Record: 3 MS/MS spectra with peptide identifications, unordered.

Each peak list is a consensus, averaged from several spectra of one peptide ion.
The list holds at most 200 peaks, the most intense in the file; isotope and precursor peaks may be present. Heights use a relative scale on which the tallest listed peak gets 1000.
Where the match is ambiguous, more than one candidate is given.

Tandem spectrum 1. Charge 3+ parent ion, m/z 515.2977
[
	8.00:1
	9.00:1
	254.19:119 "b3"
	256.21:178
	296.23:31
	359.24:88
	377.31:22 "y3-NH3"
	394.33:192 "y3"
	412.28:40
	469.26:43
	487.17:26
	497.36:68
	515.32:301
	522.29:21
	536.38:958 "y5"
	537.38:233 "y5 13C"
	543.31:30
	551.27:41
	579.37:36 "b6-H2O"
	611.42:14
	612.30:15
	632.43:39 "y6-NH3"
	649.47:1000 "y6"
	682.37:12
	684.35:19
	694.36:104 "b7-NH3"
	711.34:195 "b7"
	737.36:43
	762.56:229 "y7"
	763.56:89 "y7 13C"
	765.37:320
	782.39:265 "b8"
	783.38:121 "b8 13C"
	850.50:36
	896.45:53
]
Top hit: GPVVDENALIAAL[+6.0201]QK
Confidence: 90%
Modified residues: a heavy SILAC label on L13; Elemental formula: C62[13C]6H116N18O22; Theoretical neutral mass: 1542.8713 Da; Share of listed intensity explained: 72%; Taxon: Escherichia coli

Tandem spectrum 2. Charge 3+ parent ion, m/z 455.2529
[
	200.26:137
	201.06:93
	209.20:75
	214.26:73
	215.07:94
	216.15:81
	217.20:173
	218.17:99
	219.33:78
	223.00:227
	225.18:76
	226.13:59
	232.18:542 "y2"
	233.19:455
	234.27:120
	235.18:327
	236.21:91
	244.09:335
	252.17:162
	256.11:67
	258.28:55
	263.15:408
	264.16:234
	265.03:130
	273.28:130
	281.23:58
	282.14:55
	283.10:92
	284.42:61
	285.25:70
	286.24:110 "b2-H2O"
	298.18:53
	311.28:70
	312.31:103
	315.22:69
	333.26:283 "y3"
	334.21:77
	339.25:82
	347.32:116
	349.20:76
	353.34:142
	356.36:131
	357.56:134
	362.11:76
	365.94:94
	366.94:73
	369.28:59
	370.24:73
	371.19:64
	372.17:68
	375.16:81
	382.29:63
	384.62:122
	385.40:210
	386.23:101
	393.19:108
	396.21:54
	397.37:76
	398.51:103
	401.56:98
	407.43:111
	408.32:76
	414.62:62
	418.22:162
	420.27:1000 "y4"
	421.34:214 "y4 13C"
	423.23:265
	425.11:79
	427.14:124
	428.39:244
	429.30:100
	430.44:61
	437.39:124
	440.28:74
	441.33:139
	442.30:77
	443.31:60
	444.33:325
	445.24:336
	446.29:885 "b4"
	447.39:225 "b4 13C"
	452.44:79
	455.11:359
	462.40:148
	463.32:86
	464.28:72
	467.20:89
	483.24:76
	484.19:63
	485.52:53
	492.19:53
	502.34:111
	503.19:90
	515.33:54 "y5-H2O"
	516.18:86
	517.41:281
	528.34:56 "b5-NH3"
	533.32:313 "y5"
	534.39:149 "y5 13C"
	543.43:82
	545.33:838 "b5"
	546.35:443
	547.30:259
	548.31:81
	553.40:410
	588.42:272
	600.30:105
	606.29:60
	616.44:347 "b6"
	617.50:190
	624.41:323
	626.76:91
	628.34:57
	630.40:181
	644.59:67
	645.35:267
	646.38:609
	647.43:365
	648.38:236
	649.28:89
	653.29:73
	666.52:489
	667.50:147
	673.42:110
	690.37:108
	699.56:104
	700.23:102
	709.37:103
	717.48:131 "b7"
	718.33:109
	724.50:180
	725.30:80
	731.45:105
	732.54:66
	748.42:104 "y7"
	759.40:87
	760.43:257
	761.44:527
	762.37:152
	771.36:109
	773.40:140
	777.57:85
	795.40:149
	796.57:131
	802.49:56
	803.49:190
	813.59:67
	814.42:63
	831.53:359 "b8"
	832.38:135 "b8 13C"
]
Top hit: RFAAVATNLSTGR
Confidence: 99%
Modified residues: none; Elemental formula: C58H98N20O18; Theoretical neutral mass: 1362.7368 Da; Share of listed intensity explained: 23%; Taxon: Escherichia coli

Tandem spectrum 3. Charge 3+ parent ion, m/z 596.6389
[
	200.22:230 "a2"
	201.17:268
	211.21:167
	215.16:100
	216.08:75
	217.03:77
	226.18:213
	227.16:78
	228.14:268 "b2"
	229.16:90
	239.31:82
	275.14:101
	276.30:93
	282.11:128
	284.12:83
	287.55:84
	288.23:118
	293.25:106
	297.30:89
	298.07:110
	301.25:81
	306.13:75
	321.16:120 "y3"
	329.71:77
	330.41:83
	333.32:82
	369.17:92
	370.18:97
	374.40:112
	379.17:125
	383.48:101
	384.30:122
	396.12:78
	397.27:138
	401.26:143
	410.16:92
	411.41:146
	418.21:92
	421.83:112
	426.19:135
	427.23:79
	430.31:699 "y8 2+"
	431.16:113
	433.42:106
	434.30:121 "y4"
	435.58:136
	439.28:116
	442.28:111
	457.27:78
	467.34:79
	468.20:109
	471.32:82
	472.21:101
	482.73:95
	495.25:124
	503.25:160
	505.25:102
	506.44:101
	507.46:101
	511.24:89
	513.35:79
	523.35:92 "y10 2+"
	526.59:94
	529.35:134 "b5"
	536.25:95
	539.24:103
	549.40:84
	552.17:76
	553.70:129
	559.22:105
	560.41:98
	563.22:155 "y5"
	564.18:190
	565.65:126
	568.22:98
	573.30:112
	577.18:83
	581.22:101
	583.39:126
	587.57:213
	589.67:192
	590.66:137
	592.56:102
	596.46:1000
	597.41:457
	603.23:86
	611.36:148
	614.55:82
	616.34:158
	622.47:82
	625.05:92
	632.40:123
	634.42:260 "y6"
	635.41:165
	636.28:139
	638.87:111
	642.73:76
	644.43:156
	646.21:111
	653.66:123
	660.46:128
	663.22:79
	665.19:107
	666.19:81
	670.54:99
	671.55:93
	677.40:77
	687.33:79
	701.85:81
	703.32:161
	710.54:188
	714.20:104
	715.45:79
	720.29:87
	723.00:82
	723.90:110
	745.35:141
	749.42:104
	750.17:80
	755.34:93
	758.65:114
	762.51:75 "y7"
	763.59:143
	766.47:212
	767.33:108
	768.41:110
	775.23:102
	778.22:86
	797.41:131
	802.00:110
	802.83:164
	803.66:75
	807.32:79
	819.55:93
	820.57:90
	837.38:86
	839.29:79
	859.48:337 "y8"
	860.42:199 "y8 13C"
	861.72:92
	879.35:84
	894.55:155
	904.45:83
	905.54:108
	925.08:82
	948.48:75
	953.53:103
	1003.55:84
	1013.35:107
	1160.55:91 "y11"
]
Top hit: NLSLTVDADPQAEISSK
Confidence: 99%
Modified residues: none; Elemental formula: C75H126N20O30; Theoretical neutral mass: 1786.8949 Da; Share of listed intensity explained: 15%; Taxon: Escherichia coli

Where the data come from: The sample was sourced from Escherichia coli. The method of fragmentation was HCD. MS2 resolution: low (0.5 m/z tolerance).